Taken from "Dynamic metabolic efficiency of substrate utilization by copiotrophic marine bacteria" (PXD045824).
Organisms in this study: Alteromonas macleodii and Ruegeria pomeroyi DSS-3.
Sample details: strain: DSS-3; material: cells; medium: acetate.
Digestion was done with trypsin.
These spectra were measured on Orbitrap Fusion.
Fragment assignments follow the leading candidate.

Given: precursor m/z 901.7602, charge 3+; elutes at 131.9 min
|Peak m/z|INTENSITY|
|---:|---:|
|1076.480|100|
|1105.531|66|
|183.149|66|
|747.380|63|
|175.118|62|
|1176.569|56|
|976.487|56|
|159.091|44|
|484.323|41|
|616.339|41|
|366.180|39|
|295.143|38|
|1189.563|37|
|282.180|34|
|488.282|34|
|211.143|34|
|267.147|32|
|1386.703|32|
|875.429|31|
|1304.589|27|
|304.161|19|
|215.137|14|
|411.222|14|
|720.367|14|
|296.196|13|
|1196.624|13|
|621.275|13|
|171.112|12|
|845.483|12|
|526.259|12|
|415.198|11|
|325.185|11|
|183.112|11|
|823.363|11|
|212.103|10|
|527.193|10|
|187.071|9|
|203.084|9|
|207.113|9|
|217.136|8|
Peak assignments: y9 (1105.531) | internal PL-CO (183.149) | y6 (747.380) | y1 (175.118) | y10 (1176.569) | y8 (976.487) | imm W (159.091) | y5 (616.339) | b3 (366.180) | b2 (295.143) | internal PLA (282.180) | y4 (488.282) | internal PL (211.143) | a2 (267.147) | y12 (1386.703) | y2 (304.161) | internal EPLA (411.222) | internal GE (187.071)
Rank 1: FFAYSWGELSEPLAETQMQAIER (prob. 0.99)
Modified residues: none; Elemental formula: C123H179N29O38S; Theoretical neutral mass: 2702.2687 Da; Error: -3.7 ppm; Backbone bonds with an ion: 11 of 22; Protein: DNA ligase (ligA, Q5LST6); Organism: Ruegeria pomeroyi; Neutral mass: 2702.259 Da; Residues the ladder does not order: Y4-E11, P12-L13, T16-Q17, A20-I21